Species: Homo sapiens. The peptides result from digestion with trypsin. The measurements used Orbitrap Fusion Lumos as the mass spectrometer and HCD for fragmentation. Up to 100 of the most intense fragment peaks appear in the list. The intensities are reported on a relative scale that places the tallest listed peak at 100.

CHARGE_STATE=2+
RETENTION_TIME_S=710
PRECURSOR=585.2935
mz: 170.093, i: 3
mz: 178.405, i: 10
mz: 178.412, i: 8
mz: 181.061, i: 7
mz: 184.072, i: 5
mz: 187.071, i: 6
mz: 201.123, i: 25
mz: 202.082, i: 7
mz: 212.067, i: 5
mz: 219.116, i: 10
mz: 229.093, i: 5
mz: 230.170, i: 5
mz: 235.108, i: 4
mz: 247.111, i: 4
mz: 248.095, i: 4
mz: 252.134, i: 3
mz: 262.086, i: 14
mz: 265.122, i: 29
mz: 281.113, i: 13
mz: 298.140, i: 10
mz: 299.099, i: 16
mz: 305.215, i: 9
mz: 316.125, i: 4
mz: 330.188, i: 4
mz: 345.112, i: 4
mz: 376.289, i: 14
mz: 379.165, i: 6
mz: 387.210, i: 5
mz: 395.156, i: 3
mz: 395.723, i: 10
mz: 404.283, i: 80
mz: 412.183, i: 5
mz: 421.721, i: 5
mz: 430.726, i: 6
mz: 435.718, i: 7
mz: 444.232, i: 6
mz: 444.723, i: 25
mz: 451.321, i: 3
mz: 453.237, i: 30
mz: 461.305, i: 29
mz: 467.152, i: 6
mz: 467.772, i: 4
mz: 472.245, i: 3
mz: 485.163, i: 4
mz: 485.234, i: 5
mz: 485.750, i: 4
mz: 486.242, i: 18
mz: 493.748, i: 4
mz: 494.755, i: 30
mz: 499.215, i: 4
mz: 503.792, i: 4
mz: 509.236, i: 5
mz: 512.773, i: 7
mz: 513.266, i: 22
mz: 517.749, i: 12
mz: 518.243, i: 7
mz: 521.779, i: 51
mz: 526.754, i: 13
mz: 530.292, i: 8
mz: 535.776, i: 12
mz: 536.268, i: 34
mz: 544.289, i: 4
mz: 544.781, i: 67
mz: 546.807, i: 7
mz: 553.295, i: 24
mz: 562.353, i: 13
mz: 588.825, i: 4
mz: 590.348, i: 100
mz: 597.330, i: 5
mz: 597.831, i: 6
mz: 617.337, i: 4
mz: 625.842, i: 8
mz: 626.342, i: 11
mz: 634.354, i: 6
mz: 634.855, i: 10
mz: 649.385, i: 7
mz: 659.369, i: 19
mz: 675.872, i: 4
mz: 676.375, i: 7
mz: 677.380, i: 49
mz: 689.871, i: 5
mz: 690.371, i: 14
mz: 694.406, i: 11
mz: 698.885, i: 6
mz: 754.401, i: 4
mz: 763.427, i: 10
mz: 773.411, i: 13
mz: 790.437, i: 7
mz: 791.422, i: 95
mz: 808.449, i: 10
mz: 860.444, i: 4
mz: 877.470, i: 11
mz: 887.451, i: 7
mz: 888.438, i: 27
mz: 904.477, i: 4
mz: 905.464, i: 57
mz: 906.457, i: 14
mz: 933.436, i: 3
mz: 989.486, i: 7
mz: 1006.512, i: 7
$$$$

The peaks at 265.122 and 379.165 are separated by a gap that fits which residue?
The difference is 114.043, which corresponds to asparagine (N), residue mass 114.043.

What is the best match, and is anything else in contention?
[+304.2071]-VGESNNM[+15.9949]V
Confidence in the match: secure
Also possible: none

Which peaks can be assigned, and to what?
201.123 is y2-CH4SO; 247.111 is y2-H2O; 265.122 is y2; 305.215 is cleaved tag; 316.125 is internal SNN; 376.289 is a1; 379.165 is y3; 404.283 is b1; 461.305 is b2; 553.295 is precursor-CH4SO(2+); 562.353 is a3; 590.348 is b3; 649.385 is a4; 659.369 is b4-H2O; 677.380 is b4; 763.427 is a5; 773.411 is b5-H2O; 791.422 is b5; 877.470 is a6; 887.451 is b6-H2O; 888.438 is b6-NH3; 905.464 is b6

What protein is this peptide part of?
Vesicle transport protein GOT1B (GOLT1B, Q9Y3E0), residues 131 to 138.

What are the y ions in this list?
y2 and y3.

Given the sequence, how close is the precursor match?
That is an error of +0.5 ppm, since the calculated m/z is 585.2932.

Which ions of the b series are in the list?
b1, b2, b3, b4, b5 and b6.